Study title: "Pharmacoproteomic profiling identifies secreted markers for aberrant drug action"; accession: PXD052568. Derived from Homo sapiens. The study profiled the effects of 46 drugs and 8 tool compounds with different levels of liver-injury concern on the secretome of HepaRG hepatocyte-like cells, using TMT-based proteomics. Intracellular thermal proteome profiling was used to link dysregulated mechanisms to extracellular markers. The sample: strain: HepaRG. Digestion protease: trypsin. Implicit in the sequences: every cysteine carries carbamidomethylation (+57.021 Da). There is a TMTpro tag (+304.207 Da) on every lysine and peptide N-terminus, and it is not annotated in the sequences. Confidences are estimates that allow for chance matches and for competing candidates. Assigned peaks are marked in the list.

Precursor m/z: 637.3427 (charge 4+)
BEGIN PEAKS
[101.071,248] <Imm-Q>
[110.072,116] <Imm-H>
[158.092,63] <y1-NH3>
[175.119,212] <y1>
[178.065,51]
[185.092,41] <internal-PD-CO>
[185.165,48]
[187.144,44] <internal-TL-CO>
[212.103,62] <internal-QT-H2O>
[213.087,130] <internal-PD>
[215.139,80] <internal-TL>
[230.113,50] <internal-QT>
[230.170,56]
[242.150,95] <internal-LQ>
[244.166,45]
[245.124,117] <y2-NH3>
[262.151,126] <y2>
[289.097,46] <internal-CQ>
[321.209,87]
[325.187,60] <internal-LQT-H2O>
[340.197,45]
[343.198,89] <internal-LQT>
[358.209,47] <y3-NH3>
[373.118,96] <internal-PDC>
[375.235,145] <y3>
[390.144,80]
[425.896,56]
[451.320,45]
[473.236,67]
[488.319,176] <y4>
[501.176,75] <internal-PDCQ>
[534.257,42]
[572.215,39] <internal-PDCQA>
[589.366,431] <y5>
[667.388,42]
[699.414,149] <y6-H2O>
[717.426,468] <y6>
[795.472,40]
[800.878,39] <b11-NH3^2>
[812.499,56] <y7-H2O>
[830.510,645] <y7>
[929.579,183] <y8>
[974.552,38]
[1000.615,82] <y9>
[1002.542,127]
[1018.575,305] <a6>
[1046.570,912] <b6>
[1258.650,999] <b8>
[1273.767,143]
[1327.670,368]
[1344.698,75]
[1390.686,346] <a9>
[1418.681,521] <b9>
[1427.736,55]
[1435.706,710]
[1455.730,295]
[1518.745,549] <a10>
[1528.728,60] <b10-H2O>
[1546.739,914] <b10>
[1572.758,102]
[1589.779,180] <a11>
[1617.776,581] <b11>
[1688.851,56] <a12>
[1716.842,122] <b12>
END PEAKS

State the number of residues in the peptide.
19 amino acid residues.

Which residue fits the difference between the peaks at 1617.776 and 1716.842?
The gap comes to 99.066. The residue that fits is valine (V), residue mass 99.068.

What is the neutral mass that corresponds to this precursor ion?
Using (m/z − 1.00728) × 4, the mass is 2545.342 Da.

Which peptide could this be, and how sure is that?
SYRPTHPDCQAVLQTLLSR (0.99)

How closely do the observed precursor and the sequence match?
Error +0.8 ppm vs. calculated m/z 637.3422.